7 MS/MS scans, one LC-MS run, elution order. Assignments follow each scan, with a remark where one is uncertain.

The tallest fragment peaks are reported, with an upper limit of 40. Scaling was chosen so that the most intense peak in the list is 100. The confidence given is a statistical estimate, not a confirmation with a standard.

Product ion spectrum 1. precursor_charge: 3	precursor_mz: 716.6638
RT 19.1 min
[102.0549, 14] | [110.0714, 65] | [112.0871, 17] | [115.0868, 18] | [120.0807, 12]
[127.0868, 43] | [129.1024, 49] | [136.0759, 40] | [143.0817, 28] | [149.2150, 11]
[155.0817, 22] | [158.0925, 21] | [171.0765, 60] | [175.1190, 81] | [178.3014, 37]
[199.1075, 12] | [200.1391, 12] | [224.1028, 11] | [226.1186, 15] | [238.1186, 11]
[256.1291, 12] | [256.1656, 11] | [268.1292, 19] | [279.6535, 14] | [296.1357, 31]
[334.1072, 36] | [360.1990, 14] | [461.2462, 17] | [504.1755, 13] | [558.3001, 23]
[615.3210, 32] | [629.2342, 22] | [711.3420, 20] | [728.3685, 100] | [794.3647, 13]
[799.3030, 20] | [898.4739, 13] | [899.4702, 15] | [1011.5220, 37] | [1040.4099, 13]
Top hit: TGH[+15.9949]P[+15.9949]GM[+15.9949]P[+15.9949]GPSGPP[+15.9949]GLP[+15.9949]GPTGQR
Certainty: 25%
Other possibilities: TGHP[+15.9949]GM[+15.9949]P[+15.9949]GP[+15.9949]SGPP[+15.9949]GLP[+15.9949]GPTGQR (15%); another sequence or form (60%)
The doubt is over which residue is modified.
Annotation (first sequence): 110.0714 (H immonium); 112.0871 (R-NH3 immonium); 127.0868 (int. GP-CO); 143.0817 (int. P[+15.9949]G-CO); 155.0817 (int. GP); 158.0925 (y1-NH3); 171.0765 (int. P[+15.9949]G); 175.1190 (y1); 199.1075 (int. PT); 238.1186 (int. GPT-H2O); 256.1291 (int. GPT); 268.1292 (int. P[+15.9949]GP); 279.6535 (y5^2); 360.1990 (y3); 461.2462 (y4); 558.3001 (y5); 615.3210 (y6); 629.2342 (b6); 711.3420 (y7-NH3); 728.3685 (y7); 799.3030 (b8); 898.4739 (y9); 1011.5220 (y10); 1040.4099 (b11)

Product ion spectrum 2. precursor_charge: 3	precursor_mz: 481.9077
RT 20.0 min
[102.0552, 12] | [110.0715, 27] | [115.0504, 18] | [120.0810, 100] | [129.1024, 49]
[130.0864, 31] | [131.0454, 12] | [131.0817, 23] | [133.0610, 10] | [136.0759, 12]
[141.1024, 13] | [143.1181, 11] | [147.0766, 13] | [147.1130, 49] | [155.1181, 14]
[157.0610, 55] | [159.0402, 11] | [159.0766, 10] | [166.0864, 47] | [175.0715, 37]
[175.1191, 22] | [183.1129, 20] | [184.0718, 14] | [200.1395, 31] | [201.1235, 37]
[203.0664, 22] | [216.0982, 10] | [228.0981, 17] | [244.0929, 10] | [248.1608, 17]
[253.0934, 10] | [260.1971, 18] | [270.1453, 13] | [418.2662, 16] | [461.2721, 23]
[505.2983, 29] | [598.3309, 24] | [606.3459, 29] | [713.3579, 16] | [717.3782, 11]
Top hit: SDLSSAGLN[+0.9840]HGGVTK
Certainty: 90%
Modified residues: deamidation on N9; Mass error: +0.8 ppm
Annotation: 110.0715 (H immonium); 129.1024 (y1-H2O); 130.0864 (y1-NH3); 147.1130 (y1); 175.0715 (a2); 203.0664 (b2); 216.0982 (int. SAG); 248.1608 (y2); 461.2721 (y5); 598.3309 (y6); 713.3579 (y7)

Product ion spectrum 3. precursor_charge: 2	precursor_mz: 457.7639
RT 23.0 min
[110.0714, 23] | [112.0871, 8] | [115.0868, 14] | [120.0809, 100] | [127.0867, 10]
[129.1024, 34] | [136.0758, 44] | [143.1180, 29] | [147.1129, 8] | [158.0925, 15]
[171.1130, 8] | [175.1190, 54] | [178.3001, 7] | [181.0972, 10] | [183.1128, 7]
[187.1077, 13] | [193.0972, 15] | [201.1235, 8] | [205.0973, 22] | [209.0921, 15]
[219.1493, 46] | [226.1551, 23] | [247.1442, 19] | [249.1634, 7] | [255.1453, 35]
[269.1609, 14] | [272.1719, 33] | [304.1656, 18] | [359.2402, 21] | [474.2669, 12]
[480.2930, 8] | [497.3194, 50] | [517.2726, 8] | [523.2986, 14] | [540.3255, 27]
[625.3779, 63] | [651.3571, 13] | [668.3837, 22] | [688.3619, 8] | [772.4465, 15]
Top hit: [+43.0058]-VFGAPKPR
Certainty: 75%
Other possibilities: another sequence or form (25%)
Annotation: 112.0871 (R-NH3 immonium); 115.0868 (a1); 120.0809 (F immonium); 158.0925 (y1-NH3); 175.1190 (y1); 205.0973 (int. FG); 226.1551 (int. PK); 249.1634 (y4^2); 255.1453 (y2-NH3); 272.1719 (y2); 480.2930 (y4-NH3); 497.3194 (y4); 625.3779 (y6); 772.4465 (y7)

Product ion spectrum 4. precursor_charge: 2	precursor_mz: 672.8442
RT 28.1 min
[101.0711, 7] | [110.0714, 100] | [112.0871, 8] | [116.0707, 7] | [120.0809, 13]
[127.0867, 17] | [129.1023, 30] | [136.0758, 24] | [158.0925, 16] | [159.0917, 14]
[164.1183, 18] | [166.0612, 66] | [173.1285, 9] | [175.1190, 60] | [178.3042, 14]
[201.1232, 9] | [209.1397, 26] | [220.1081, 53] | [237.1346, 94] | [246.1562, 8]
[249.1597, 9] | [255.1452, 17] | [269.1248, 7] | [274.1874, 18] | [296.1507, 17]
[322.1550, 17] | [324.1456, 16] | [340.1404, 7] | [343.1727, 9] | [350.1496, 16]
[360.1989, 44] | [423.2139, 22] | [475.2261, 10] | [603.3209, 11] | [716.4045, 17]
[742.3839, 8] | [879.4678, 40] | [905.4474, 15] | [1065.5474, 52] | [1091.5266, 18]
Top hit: none found

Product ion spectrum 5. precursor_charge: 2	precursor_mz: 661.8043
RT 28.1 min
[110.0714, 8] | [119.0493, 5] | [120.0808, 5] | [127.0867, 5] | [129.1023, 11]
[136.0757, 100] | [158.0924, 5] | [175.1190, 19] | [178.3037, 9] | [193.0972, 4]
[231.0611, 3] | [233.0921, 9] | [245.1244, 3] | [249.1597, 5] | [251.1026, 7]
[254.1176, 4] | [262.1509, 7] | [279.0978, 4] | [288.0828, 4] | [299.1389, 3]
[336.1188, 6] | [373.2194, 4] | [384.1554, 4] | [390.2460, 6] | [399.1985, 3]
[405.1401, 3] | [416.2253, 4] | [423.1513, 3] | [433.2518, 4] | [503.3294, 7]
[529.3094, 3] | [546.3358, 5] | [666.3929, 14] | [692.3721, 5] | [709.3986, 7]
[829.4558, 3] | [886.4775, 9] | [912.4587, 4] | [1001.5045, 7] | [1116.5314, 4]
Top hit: no confident match

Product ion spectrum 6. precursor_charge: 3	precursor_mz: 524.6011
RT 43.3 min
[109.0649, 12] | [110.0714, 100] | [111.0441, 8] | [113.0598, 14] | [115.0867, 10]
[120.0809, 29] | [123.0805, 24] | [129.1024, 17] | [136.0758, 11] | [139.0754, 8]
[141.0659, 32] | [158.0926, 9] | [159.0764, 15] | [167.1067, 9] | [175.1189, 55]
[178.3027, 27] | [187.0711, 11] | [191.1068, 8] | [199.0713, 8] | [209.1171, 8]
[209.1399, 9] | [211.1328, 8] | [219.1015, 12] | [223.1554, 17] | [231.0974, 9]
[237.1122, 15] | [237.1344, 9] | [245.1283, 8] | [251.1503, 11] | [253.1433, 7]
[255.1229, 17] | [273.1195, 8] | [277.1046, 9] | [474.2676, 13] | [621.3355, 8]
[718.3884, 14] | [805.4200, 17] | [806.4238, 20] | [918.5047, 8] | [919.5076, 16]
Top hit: ADTEVHISPFALDR isolated at M+1
Certainty: 99%
Modified residues: none
Annotation: 110.0714 (H immonium); 120.0809 (F immonium); 158.0926 (y1-NH3); 159.0764 (a2); 175.1189 (y1); 187.0711 (b2); 209.1399 (int. VH-CO); 223.1554 (int. HI-CO); 231.0974 (int. TE); 237.1344 (int. VH); 245.1283 (int. PF); 251.1503 (int. HI); 273.1195 (y2-NH3); 474.2676 (y4); 621.3355 (y5); 718.3884 (y6); 805.4200 (y7); 806.4238 (y7 iso1); 918.5047 (y8); 919.5076 (y8 iso1)

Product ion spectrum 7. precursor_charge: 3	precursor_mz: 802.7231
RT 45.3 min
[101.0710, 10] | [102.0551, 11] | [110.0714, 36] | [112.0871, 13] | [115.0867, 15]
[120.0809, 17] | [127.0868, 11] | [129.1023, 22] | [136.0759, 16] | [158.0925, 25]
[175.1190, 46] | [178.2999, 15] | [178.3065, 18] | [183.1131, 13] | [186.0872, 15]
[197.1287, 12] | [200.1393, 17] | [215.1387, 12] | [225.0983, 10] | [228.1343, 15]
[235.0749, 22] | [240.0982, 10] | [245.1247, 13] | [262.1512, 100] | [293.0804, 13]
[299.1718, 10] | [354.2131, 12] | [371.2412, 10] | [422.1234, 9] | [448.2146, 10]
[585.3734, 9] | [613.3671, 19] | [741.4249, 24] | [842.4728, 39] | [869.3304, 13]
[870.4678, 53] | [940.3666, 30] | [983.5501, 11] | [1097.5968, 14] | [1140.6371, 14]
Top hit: LTRLEQELNAANIAM[+31.9898]EEADSR
Certainty: 90%
Modified residues: dioxidation on M15; Mass error: -0.7 ppm
Annotation: 101.0710 (Q immonium); 102.0551 (E immonium); 112.0871 (R-NH3 immonium); 158.0925 (y1-NH3); 175.1190 (y1); 186.0872 (int. NA); 197.1287 (b2-H2O); 200.1393 (int. LN-CO); 215.1387 (b2); 228.1343 (int. LN); 235.0749 (int. AM[+31.9898]); 245.1247 (y2-NH3); 262.1512 (y2); 293.0804 (int. M[+31.9898]E); 299.1718 (int. LNA); 354.2131 (b3-NH3); 371.2412 (b3); 422.1234 (int. M[+31.9898]EE); 448.2146 (y4); 585.3734 (a5); 613.3671 (b5); 741.4249 (b6); 842.4728 (a7); 869.3304 (y7); 870.4678 (b7); 940.3666 (y8); 983.5501 (b8); 1097.5968 (b9)

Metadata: Species sampled: Scylla paramamosain. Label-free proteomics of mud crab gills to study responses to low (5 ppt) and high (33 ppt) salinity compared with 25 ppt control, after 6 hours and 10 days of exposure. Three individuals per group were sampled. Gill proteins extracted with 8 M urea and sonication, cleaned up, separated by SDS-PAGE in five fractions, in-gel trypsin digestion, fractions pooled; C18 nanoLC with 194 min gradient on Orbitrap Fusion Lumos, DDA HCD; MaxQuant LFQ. Protease for the digest: trypsin. Run on Orbitrap Fusion Lumos, fragmented with HCD.